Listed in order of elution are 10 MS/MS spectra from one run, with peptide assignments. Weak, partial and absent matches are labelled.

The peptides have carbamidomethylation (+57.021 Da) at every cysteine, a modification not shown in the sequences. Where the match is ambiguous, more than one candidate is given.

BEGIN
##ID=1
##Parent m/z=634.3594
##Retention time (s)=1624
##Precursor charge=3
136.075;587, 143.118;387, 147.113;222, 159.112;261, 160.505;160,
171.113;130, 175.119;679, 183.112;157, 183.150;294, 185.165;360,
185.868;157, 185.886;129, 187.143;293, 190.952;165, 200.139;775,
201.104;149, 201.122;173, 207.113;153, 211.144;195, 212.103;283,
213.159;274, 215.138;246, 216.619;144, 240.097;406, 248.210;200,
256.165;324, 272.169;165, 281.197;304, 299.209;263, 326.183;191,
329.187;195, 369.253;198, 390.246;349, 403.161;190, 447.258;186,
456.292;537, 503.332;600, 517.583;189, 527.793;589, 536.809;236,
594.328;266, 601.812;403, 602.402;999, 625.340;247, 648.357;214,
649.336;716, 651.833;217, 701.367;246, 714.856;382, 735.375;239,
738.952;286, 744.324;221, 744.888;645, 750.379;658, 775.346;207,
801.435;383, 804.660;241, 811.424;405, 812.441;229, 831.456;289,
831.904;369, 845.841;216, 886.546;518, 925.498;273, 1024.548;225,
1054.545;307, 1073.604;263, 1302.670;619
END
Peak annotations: [(175.119, "y1"), (390.246, "y3"), (503.332, "y4"), (602.402, "y5"), (886.546, "y8"), (536.809, "y10^2"), (594.328, "y11^2"), (1302.670, "y12"), (651.833, "y12^2"), (701.367, "y13^2"), (744.888, "y14^2"), (801.435, "y15^2"), (200.139, "b2"), (299.209, "b3"), (183.112, "b2-17"), (281.197, "b3-18"), (811.424, "b8-17")]
Proposed sequence: AKVISVDDGEGNIVLSKR as its M+1 isotope
Chance of being right: 99%
Monoisotopic mass: 1899.0425 Da
Share of listed intensity explained: 35%

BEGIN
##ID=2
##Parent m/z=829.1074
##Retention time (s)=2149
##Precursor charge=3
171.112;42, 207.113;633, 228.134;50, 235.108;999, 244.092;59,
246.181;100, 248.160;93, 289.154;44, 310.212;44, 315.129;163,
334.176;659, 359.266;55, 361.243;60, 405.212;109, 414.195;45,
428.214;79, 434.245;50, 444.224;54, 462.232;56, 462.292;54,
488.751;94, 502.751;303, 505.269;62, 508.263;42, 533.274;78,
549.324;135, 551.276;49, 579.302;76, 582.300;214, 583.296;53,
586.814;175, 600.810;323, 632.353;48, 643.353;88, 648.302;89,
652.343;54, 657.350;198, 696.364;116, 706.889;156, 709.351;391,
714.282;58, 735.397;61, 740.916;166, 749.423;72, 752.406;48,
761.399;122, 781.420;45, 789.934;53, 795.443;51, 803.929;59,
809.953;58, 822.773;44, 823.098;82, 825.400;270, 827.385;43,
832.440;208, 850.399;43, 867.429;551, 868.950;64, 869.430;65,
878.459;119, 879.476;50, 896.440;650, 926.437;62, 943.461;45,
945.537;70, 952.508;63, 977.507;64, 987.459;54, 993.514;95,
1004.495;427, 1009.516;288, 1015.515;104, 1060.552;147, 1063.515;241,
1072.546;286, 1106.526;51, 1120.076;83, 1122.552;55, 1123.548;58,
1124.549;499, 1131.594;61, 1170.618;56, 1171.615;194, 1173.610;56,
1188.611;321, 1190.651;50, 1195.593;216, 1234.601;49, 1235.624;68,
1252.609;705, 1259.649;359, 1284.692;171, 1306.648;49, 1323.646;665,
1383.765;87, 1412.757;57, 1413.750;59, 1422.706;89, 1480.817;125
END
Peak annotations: [(246.181, "y2"), (359.266, "y3"), (749.423, "y7"), (878.459, "y8"), (1015.515, "y9"), (508.263, "y9^2"), (1072.546, "y10"), (1171.615, "y11"), (1284.692, "y12"), (1383.765, "y13"), (1480.817, "y14"), (740.916, "y14^2"), (1009.516, "y19^2"), (582.300, "b5"), (752.406, "b7"), (867.429, "b8"), (1004.495, "b9"), (502.751, "b9^2"), (551.276, "b10^2"), (600.810, "b11^2"), (657.350, "b12^2"), (1412.757, "b13"), (706.889, "b13^2"), (735.397, "b14^2"), (803.929, "b15^2"), (977.507, "b18^2"), (1063.515, "b20^2"), (1120.076, "b21^2"), (850.399, "b8-17"), (987.459, "b9-17"), (822.773, "prec-18^3"), (823.098, "prec-17^3"), (244.092, "internal-AGD"), (310.212, "internal-PVL"), (1413.750, "b13 iso1")]
Proposed sequence: RVPNDVADHPVLVGHEFAGDIVK as its M+1 isotope
Chance of being right: 99%
Monoisotopic mass: 2483.2921 Da
Share of listed intensity explained: 33%

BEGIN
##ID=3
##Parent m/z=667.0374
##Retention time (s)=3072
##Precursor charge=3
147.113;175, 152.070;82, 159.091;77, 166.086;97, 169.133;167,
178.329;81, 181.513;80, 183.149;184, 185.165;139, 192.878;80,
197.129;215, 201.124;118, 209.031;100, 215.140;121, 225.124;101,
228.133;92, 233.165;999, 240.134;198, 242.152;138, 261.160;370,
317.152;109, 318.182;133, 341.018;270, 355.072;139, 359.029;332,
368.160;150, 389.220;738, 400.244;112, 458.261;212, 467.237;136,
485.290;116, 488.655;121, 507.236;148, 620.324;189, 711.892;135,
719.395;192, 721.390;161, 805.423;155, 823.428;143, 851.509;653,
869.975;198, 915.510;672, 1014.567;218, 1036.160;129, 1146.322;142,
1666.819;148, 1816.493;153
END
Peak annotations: [(507.236, "y4"), (620.324, "y5"), (719.395, "y6"), (915.510, "y8"), (458.261, "y8^2"), (1014.567, "y9"), (261.160, "b2"), (851.509, "y8-64"), (233.165, "a2"), (318.182, "internal-IFG"), (368.160, "internal-FGY")]
Proposed sequence: FIFGYVEKVPVVIM[Oxidation]QGR as its M+1 isotope
Chance of being right: 90%
Monoisotopic mass: 1997.0808 Da
Share of listed intensity explained: 41%

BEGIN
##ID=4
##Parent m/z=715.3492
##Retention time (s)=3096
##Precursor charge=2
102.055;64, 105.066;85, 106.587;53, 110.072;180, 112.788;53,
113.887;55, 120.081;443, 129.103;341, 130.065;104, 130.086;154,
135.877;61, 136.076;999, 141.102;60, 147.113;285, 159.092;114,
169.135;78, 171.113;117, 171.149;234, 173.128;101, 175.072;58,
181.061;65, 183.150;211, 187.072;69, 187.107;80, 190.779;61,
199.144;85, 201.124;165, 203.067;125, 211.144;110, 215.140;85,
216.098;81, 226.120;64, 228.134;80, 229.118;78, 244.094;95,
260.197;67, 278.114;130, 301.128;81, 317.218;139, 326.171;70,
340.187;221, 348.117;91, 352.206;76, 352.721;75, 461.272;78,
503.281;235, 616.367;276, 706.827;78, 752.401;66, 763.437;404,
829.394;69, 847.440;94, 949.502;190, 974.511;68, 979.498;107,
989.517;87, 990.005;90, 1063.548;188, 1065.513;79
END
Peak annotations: [(147.113, "y1"), (260.197, "y2"), (317.218, "y3"), (503.281, "y5"), (616.367, "y6"), (763.437, "y7"), (1063.548, "y9"), (203.067, "b2"), (129.103, "y1-18"), (130.086, "y1-17"), (348.117, "b3-18"), (175.072, "a2"), (171.113, "internal-LG"), (187.072, "internal-GE"), (244.094, "internal-GEG"), (278.114, "internal-YN"), (301.128, "internal-NW"), (102.055, "Imm-E"), (120.081, "Imm-F"), (136.076, "Imm-Y"), (159.092, "Imm-W")]
Proposed sequence: DSYNWFLGEGLK as its M+1 isotope
Chance of being right: 99%
Monoisotopic mass: 1427.6721 Da
Share of listed intensity explained: 55%

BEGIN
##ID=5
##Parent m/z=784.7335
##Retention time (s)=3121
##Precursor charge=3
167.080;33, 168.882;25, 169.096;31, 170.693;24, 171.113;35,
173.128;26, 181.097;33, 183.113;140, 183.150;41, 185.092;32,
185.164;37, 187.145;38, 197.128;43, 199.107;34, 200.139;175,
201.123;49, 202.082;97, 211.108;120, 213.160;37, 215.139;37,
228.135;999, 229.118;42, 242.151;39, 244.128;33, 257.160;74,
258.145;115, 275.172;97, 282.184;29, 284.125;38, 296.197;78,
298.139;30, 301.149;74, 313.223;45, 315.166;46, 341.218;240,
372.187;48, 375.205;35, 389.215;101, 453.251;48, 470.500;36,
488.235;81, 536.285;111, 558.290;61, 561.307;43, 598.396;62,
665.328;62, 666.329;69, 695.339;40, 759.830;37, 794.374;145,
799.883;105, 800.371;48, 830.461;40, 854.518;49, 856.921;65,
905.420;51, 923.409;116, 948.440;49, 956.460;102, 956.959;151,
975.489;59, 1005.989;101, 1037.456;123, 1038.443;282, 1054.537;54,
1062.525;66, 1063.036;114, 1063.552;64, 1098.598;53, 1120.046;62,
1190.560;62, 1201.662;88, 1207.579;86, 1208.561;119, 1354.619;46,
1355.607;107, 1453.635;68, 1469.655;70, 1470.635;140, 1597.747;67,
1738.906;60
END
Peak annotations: [(275.172, "y2"), (389.215, "y3"), (536.285, "y4"), (665.328, "y5"), (794.374, "y6"), (923.409, "y7"), (1037.456, "y8"), (1207.579, "y10"), (1354.619, "y11"), (1469.655, "y12"), (1597.747, "y13"), (956.460, "y16^2"), (1005.989, "y17^2"), (1062.525, "y18^2"), (228.135, "b2"), (341.218, "b3"), (1201.662, "b11"), (257.160, "y2-18"), (258.145, "y2-17"), (372.187, "y3-17"), (211.108, "b2-17"), (200.139, "a2"), (313.223, "a3"), (171.113, "internal-GI"), (185.164, "internal-IV-28"), (202.082, "internal-SN"), (213.160, "internal-IV"), (244.128, "internal-KD"), (301.149, "internal-VSN"), (315.166, "internal-SNL"), (666.329, "y5 iso1"), (956.959, "y16^2 iso1"), (1063.036, "y18^2 iso1")]
Proposed sequence: LNIVSNLKDFGINEEEFNQK as its M+1 isotope
Chance of being right: 45%
Runners-up: LNIVSNLKDFGIN[Deamidated]EEEFNQK 40%
The extra dalton could be deamidation or an isotope peak.

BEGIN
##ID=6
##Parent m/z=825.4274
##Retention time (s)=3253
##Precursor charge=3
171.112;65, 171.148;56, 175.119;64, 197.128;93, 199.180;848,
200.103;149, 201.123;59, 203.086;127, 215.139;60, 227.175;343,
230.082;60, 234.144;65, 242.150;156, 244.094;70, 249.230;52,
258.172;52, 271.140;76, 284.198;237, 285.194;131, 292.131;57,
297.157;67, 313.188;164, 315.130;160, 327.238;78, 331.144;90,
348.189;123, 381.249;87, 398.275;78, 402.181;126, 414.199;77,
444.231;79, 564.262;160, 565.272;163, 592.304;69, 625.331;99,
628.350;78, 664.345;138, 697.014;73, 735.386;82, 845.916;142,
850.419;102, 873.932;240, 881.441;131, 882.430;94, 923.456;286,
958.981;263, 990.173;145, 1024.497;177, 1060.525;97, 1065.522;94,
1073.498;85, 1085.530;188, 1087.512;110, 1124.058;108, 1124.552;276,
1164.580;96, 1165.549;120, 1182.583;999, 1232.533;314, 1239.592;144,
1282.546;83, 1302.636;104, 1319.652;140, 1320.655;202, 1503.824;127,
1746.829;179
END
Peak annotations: [(234.144, "y2"), (348.189, "y3"), (564.262, "y5"), (881.441, "y8"), (1085.530, "y10"), (1182.583, "y11"), (1319.652, "y12"), (1746.829, "y17"), (873.932, "y17^2"), (923.456, "y18^2"), (958.981, "y19^2"), (1024.497, "y20^2"), (1124.058, "y23^2"), (227.175, "b2"), (284.198, "b3"), (628.350, "b7"), (1164.580, "y11-18"), (1165.549, "y11-17"), (1302.636, "y12-17"), (199.180, "a2"), (171.112, "internal-IG"), (200.103, "internal-GAA"), (201.123, "internal-LS"), (203.086, "internal-AM"), (242.150, "internal-IGA"), (244.094, "internal-EN"), (313.188, "internal-IGAA"), (315.130, "internal-GADA"), (331.144, "internal-GAAM"), (1124.552, "y23^2 iso1"), (1320.655, "y12 iso1")]
Proposed sequence: IIGAAMAVGADAIHPGFGFLSENSK as its M+1 isotope
Chance of being right: 99%
Monoisotopic mass: 2472.2471 Da
Share of listed intensity explained: 65%

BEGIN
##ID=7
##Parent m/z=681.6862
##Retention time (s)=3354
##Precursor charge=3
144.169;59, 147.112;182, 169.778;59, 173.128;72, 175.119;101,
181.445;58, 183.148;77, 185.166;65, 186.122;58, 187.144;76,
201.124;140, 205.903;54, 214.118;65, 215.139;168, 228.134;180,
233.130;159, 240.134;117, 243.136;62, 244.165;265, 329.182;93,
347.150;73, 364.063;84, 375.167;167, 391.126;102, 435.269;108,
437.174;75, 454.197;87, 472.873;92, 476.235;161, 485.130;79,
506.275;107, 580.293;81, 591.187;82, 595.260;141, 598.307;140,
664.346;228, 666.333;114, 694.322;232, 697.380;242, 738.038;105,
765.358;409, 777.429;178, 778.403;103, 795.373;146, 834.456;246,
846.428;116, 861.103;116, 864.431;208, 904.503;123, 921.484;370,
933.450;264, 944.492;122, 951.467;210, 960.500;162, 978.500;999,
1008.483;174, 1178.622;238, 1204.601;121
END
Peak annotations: [(175.119, "y1"), (435.269, "y3"), (664.346, "y5"), (777.429, "y6"), (834.456, "y7"), (921.484, "y8"), (978.500, "y9"), (1178.622, "y11"), (595.260, "b5"), (694.322, "b6"), (765.358, "b7"), (864.431, "b8"), (951.467, "b9"), (476.235, "b9^2"), (960.500, "y9-18"), (846.428, "b8-18"), (933.450, "b9-18"), (795.373, "b16-18^2"), (666.333, "a6"), (173.128, "internal-SI-28"), (201.124, "internal-SI"), (228.134, "internal-LN")]
Proposed sequence: KDM[Oxidation]GFVAVSIGSGLNDIFR as its M+1 isotope
Chance of being right: 99%
Monoisotopic mass: 2041.0303 Da
Share of listed intensity explained: 56%

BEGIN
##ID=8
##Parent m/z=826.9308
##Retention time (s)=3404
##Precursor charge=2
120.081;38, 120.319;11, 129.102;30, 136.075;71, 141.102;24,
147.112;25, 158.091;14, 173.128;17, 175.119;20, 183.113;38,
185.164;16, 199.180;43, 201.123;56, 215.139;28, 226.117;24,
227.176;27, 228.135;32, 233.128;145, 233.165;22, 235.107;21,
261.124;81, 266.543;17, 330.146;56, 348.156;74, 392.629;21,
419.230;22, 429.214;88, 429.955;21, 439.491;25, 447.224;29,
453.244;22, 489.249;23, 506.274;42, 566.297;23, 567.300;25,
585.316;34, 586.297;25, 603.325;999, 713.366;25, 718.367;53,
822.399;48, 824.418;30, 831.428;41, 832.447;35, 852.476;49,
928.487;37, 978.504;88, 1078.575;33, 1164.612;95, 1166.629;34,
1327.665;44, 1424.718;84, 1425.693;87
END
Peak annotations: [(175.119, "y1"), (506.274, "y4"), (603.325, "y5"), (831.428, "y7"), (978.504, "y8"), (1164.612, "y10"), (1327.665, "y11"), (1424.718, "y12"), (228.135, "b3"), (158.091, "y1-17"), (489.249, "y4-17"), (585.316, "y5-18"), (586.297, "y5-17"), (233.128, "internal-PY-28"), (235.107, "internal-FS"), (261.124, "internal-PY"), (330.146, "internal-PYS-18"), (348.156, "internal-PYS"), (429.214, "internal-PPFS"), (447.224, "internal-VPYS"), (120.081, "Imm-F"), (136.075, "Imm-Y")]
Proposed sequence: GAVPYSVFLDPPFSR as its M+1 isotope
Chance of being right: 99%
Monoisotopic mass: 1650.8406 Da
Share of listed intensity explained: 69%

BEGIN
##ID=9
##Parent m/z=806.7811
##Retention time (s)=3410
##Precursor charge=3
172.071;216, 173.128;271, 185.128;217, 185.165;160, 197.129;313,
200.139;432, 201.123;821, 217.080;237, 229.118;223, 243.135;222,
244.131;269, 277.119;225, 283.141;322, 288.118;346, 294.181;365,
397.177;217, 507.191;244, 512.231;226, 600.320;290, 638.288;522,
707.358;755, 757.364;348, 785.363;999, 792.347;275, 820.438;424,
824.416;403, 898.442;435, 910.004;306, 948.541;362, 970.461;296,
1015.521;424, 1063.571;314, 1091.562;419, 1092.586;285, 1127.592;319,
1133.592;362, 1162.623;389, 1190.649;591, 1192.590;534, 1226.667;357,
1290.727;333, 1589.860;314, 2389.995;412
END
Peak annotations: [(294.181, "y2"), (707.358, "y6"), (820.438, "y7"), (948.541, "y8"), (1190.649, "y10"), (200.139, "b2"), (244.131, "b5^2"), (1127.592, "b11"), (1226.667, "b12"), (283.141, "internal-PNA"), (288.118, "internal-SEA")]
Proposed sequence: AKSEAIEVEGIVLEKLPNAMFK as its M+2 isotope
Chance of being right: 90%
Monoisotopic mass: 2415.3083 Da
Share of listed intensity explained: 29%

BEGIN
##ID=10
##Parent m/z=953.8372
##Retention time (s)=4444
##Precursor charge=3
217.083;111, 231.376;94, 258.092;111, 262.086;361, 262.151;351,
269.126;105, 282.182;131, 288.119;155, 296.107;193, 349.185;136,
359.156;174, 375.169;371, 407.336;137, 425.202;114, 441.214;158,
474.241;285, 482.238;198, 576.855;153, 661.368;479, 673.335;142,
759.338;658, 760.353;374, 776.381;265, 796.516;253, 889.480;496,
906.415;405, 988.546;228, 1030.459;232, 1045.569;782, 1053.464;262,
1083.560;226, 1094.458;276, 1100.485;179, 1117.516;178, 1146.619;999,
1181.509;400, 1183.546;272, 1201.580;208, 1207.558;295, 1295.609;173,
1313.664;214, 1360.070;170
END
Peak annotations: [(262.151, "y2"), (349.185, "y3"), (661.368, "y7"), (776.381, "y8"), (889.480, "y9"), (988.546, "y10"), (1045.569, "y11"), (1146.619, "y12"), (262.086, "b2"), (375.169, "b3"), (474.241, "b4"), (673.335, "b6"), (1313.664, "b14"), (1183.546, "b13-17")]
Proposed sequence: NM[Oxidation]LVAQSGGPSAAINATITGVIDAGLASSR as its M+1 isotope
Chance of being right: 85%
Monoisotopic mass: 2857.4604 Da
Share of listed intensity explained: 47%

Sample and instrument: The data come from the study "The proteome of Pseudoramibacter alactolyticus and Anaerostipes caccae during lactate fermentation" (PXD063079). The study covers Anaerostipes caccae and Pseudoramibacter alactolyticus. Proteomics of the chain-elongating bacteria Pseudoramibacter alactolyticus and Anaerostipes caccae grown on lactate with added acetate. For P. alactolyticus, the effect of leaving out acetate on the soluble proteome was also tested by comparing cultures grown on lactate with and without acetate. Conditions of this sample: material: cells; time: mid-exponential phase. The peptides result from digestion with trypsin. The fragmentation method was HCD, and the measurements were made on Q Exactive.